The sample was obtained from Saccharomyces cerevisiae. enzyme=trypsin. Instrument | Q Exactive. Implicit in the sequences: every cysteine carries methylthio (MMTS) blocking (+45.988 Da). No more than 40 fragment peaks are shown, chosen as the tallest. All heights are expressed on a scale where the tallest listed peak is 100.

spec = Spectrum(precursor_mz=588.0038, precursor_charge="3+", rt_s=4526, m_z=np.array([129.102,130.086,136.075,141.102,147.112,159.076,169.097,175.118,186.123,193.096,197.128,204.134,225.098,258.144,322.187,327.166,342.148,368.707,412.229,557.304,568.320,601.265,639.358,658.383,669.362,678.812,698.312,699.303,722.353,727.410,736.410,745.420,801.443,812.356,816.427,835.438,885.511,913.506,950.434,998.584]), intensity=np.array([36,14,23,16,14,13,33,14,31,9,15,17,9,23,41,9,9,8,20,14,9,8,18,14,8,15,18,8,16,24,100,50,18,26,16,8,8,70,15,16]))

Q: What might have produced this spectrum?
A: RLTSSLSPALPAGVHQK 0.99

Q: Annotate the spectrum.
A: 147.11 y1, 412.23 y3, 568.32 y5, 639.36 y6, 736.41 y7, 368.71 y7(2+), 186.12 b3(2+), 658.38 b6, 745.42 b7, 913.51 b9, 129.10 y1-H2O, 130.09 y1-NH3, 258.14 y2-NH3, 727.41 b7-H2O, 885.51 a9, 141.10 int PA-CO, 169.10 int PA

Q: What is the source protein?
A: Protein DOP1 (DOP1, Q03921), residues 78 to 94.

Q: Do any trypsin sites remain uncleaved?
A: The count is 1, after R1.

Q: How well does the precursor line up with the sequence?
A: The calculated m/z equals 588.0038; accordingly, the error equals -0.1 ppm.